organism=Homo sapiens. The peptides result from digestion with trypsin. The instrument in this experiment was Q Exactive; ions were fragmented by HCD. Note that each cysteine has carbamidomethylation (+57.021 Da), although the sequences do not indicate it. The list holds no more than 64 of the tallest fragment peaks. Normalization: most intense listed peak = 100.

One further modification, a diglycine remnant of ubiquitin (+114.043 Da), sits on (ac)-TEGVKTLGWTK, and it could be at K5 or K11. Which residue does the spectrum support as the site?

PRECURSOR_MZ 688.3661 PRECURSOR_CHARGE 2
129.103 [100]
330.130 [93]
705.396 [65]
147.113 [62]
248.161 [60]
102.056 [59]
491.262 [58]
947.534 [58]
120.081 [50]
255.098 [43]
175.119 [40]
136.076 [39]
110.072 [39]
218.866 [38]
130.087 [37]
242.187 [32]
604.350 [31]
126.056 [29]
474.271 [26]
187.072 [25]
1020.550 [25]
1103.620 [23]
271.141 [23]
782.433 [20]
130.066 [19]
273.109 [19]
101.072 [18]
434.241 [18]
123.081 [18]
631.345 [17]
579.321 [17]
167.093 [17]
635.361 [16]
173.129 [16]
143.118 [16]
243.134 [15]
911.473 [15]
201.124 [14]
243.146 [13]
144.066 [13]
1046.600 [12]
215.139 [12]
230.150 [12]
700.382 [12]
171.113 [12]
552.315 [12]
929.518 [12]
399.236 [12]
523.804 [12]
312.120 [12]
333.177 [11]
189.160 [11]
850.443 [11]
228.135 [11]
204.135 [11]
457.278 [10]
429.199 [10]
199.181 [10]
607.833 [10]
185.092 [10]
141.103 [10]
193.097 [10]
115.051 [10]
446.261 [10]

K5 is the site: (ac)-TEGVK(gg)TLGWTK. Compatible with y1 at 147.113, y2 at 248.161 and y6 at 705.396: K5. Not compatible: K11.

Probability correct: 99%
Peak annotations: 129.103 = y1-H2O; 330.130 = b3; 705.396 = y6; 147.113 = y1; 248.161 = y2; 102.056 = Imm-E; 491.262 = y4; 947.534 = y7; 255.098 = b2-H2O; 130.087 = y1-NH3; 604.350 = y5; 474.271 = y7++; 187.072 = EG internal; 1103.620 = y9; 273.109 = b2; 434.241 = y3; 143.118 = LG-CO internal; 144.066 = b1; 1046.600 = y8; 215.139 = TL internal; 230.150 = y2-H2O; 171.113 = LG internal; 552.315 = y9++; 929.518 = y7-H2O; 399.236 = GVK(gg) internal; 523.804 = y8++; 312.120 = b3-H2O; 457.278 = K(gg)TL internal; 429.199 = b4; 607.833 = y10-H2O++